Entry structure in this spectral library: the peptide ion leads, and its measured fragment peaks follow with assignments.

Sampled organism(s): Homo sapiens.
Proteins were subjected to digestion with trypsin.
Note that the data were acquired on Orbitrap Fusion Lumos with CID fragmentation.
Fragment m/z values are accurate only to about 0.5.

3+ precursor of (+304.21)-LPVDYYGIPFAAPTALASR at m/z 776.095
BEGIN PEAKS
(316.28 9) <y3-NH3>
(317.18 3)
(387.32 7)
(418.37 4) <b1>
(446.79 4)
(447.36 3)
(528.35 6)
(528.85 10)
(529.35 4)
(551.37 47) <y11++>
(551.90 71)
(552.50 42)
(556.87 37) <b7++>
(557.37 51)
(557.92 22)
(558.47 3)
(599.56 6)
(613.46 37) <b8++>
(613.94 48)
(614.49 30)
(615.09 5)
(715.53 23) <y7>
(716.50 18)
(717.50 4)
(729.56 4) <b4>
(735.54 3) <b10++>
(741.18 5)
(748.50 3)
(750.28 3)
(758.91 9)
(759.50 3)
(765.31 3)
(767.98 4)
(786.54 15) <y8>
(787.54 14)
(788.50 4)
(806.52 3) <b12++>
(807.03 5)
(807.55 6)
(808.06 3)
(857.55 5) <y9>
(858.53 7)
(892.65 8) <b5>
(893.63 7)
(998.63 3)
(1005.66 3)
(1034.12 3)
(1055.65 3) <b6>
(1084.72 3)
(1085.19 3)
(1085.69 4)
(1101.72 61) <y11>
(1102.14 3)
(1102.75 100)
(1103.71 51)
(1104.18 4)
(1104.73 9)
(1112.72 20) <b7>
(1113.72 30)
(1114.67 15)
(1225.79 39) <b8>
(1226.80 60)
(1227.80 35)
(1228.84 8)
END PEAKS
ID confidence: 0.99

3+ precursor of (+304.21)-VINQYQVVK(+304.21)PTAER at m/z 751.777
BEGIN PEAKS
(404.40 17) <b1>
(517.40 11) <b2>
(552.79 9) <y7++>
(573.34 43) <y5>
(574.30 5) <y5 isotope>
(602.45 6) <y8++>
(631.54 7) <b3>
(642.82 11)
(643.46 25)
(645.56 6)
(678.36 5)
(679.44 8)
(719.41 9)
(719.76 6)
(720.07 10)
(723.10 7)
(723.49 18)
(723.92 12)
(724.52 40)
(733.89 13)
(738.01 5)
(742.97 16)
(745.80 6)
(746.30 8)
(759.53 12) <b4>
(840.74 7)
(841.17 37) <b9++>
(841.60 17)
(842.78 5)
(869.01 5) <y12++>
(869.47 5)
(922.57 8) <b5>
(923.59 6) <b5 isotope>
(925.68 16) <y13++>
(926.08 13)
(926.51 9)
(1005.71 18) <y6>
(1006.65 6) <y6 isotope>
(1011.61 10)
(1012.58 10)
(1038.64 12)
(1039.14 7)
(1039.66 14)
(1040.14 12) <b13++>
(1040.65 17)
(1046.60 13)
(1047.13 70)
(1047.67 100)
(1048.20 83)
(1048.70 86)
(1049.22 34)
(1049.67 55)
(1050.21 18)
(1050.61 32)
(1051.65 6)
(1061.81 5)
(1062.51 6)
(1104.73 12) <y7>
(1105.70 8) <y7 isotope>
(1149.72 6) <b7>
(1203.78 8) <y8>
(1248.83 5) <b8>
(1331.86 8) <y9>
(1342.81 10)
END PEAKS
ID confidence: 0.99